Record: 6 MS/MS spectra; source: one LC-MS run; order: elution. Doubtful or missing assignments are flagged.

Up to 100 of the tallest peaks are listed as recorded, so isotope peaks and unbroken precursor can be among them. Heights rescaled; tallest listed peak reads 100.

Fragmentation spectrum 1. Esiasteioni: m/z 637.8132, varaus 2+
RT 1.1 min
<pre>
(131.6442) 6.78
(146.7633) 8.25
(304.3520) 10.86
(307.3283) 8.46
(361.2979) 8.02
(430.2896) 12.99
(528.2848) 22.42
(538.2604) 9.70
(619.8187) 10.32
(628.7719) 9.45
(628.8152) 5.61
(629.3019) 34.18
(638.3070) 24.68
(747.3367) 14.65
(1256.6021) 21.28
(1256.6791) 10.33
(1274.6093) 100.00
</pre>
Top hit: no confident match
Measured neutral mass: 1273.612 Da

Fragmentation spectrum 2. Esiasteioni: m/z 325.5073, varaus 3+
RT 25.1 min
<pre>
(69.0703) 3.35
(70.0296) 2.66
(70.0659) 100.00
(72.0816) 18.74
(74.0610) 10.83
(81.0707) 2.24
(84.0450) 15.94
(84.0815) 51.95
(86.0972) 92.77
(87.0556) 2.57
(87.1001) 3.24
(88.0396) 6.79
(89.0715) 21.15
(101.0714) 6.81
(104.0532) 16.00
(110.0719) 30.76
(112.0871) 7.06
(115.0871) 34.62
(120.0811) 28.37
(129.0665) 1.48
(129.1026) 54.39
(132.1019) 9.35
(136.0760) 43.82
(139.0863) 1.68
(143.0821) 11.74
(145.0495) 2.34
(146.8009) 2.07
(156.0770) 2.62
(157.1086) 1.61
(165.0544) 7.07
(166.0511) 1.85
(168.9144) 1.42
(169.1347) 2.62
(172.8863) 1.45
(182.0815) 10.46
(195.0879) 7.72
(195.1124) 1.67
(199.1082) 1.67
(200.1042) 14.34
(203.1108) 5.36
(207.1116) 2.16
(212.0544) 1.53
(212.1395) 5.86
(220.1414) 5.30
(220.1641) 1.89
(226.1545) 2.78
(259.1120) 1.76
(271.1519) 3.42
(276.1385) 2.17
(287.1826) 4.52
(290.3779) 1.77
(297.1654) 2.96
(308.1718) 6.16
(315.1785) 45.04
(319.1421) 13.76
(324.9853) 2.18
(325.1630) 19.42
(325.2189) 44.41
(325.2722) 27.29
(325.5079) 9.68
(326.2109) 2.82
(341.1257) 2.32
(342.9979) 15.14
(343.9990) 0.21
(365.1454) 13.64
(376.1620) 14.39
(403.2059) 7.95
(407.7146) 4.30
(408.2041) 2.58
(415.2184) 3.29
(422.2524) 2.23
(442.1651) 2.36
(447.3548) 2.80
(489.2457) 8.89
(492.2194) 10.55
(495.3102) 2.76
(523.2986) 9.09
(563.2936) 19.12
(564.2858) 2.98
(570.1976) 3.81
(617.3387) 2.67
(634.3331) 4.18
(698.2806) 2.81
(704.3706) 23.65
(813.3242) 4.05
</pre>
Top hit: AAQSKLGHY (confidence 0.99)
Chemical formula: C43H67N13O13
Intensity explained: 38%
Protein's organism: Homo sapiens
Measured neutral mass: 973.500 Da
Identified fragments: y1 = 182.08 | y2 = 319.14 | y3 = 376.16 | y4 = 489.25 | y5 = 617.34 | y6 = 704.37 | b2 = 143.08 | y7-18^2 = 407.71 | y7-17^2 = 408.20 | a2 = 115.09 | prec^3 = 325.51 | LGH internal = 308.17 | Q-17 immonium = 84.05 | K-17 immonium = 84.08 | L/I immonium = 86.10 | Q immonium = 101.07 | H immonium = 110.07 | Y immonium = 136.08 | L/I immonium 13C = 87.10

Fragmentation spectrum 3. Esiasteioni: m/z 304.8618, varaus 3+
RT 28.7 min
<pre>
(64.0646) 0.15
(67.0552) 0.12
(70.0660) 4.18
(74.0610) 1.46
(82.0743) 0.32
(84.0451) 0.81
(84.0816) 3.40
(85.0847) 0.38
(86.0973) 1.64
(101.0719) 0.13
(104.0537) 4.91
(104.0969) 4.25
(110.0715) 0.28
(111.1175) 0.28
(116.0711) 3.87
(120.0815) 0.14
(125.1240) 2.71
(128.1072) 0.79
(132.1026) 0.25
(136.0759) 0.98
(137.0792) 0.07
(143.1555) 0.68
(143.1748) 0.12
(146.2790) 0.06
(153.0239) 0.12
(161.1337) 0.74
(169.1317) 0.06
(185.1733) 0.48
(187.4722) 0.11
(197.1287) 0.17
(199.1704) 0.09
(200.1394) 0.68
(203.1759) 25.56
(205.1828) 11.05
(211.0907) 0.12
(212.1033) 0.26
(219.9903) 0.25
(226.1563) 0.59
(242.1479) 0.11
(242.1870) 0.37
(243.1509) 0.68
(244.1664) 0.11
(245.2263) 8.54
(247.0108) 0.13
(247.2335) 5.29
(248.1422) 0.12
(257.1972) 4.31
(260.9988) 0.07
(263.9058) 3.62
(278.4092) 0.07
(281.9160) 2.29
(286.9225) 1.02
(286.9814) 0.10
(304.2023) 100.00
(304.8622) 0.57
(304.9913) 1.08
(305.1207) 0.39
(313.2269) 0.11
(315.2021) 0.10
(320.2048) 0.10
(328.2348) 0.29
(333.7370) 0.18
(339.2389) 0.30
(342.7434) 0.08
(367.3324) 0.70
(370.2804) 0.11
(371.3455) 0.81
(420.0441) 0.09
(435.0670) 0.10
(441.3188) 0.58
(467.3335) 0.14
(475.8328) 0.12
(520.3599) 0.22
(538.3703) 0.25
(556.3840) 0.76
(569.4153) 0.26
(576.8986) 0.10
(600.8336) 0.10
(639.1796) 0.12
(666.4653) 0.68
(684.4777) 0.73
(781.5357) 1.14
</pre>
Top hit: not identified
Measured neutral mass: 911.564 Da

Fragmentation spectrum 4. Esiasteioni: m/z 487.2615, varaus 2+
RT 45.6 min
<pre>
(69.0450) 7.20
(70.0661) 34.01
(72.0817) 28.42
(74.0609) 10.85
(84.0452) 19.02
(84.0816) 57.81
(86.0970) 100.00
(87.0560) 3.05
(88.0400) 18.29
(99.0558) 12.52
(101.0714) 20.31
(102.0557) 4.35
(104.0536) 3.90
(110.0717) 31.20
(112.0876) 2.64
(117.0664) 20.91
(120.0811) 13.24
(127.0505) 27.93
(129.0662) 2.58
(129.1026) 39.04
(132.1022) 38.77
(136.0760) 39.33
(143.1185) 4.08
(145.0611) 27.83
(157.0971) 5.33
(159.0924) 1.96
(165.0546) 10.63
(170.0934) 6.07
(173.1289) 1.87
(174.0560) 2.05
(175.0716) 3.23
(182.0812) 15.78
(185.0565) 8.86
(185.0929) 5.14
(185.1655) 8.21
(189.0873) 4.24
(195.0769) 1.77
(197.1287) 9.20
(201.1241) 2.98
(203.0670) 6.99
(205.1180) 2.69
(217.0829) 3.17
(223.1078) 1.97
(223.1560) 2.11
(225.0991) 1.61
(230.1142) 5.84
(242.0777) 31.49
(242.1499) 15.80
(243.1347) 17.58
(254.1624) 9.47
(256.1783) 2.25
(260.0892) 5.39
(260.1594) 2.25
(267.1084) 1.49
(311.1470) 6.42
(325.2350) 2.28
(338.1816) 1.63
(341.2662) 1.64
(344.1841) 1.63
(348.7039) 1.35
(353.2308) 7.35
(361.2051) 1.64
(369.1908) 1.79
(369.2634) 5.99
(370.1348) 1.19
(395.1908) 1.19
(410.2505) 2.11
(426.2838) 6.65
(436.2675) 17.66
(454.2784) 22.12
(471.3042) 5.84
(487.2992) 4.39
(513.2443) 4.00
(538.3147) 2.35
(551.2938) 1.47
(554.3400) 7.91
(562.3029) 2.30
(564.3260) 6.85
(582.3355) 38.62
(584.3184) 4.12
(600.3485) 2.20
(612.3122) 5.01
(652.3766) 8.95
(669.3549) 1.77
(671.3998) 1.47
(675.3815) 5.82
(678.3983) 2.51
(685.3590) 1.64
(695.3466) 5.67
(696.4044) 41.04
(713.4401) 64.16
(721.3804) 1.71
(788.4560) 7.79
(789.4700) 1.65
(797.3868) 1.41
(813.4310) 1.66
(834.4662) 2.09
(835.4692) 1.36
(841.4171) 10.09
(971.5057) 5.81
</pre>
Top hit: unknown
Measured neutral mass: 972.508 Da

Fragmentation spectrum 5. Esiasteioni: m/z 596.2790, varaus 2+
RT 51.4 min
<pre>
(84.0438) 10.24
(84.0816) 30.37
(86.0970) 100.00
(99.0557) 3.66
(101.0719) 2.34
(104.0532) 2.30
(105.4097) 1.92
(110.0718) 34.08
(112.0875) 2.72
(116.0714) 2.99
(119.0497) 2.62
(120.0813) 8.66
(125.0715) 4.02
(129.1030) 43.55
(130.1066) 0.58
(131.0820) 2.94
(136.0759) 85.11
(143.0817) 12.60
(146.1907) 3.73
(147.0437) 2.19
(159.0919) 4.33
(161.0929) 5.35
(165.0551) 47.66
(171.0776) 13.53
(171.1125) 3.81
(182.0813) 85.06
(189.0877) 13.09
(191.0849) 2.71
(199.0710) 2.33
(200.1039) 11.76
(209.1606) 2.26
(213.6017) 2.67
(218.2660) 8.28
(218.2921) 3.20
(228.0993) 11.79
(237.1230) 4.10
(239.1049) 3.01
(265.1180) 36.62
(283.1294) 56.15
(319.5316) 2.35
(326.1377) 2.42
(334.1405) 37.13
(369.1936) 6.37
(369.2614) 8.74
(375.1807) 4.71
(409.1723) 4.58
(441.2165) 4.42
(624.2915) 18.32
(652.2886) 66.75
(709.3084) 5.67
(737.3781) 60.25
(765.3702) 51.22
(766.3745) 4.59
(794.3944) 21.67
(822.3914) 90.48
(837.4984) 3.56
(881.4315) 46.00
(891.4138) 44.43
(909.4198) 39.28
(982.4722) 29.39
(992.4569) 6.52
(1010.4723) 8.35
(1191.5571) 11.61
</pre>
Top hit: SMRGGYIGSTY (confidence 0.98)
Chemical formula: C51H78N14O17S
Intensity explained: 72%
Protein's organism: Homo sapiens
Measured neutral mass: 1190.543 Da
Identified fragments: y1 = 182.08 | y2 = 283.13 | b3 = 375.18 | b6 = 652.29 | b7 = 765.37 | b8 = 822.39 | b9 = 909.42 | b10 = 1010.47 | y2-18 = 265.12 | y4-18 = 409.17 | b9-18 = 891.41 | b10-18 = 992.46 | a2 = 191.08 | a6 = 624.29 | a7 = 737.38 | a8 = 794.39 | a9 = 881.43 | a10 = 982.47 | ST-28 internal = 161.09 | ST-18 internal = 171.08 | IG internal = 171.11 | ST internal = 189.09 | L/I immonium = 86.10 | M immonium = 104.05 | R-17 immonium = 112.09 | Y immonium = 136.08 | b7 13C = 766.37

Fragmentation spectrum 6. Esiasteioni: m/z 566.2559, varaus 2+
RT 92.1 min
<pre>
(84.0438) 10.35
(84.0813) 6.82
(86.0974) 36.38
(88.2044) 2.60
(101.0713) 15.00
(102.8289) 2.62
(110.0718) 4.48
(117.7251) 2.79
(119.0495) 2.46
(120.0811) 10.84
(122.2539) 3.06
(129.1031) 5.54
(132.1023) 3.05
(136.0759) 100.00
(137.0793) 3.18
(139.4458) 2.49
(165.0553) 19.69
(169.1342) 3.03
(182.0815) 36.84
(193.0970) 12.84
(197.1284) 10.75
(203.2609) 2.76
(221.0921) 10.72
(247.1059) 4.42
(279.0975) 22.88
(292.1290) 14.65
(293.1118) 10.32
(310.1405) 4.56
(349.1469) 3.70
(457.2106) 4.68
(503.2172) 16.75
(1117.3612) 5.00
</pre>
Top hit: not identified
Measured neutral mass: 1130.497 Da

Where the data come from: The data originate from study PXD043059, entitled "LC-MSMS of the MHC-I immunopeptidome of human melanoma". The analysed material came from Homo sapiens. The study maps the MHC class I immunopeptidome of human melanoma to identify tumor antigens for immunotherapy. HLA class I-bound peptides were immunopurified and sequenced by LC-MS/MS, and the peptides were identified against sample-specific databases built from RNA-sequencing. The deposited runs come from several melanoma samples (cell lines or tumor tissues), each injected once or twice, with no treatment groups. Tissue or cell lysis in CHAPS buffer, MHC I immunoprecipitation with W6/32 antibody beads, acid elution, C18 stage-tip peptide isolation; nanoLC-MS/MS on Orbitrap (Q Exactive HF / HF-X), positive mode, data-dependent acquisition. Experimental condition: extract: MHC class I immunoprecipitated peptides. The samples were not digested with a protease.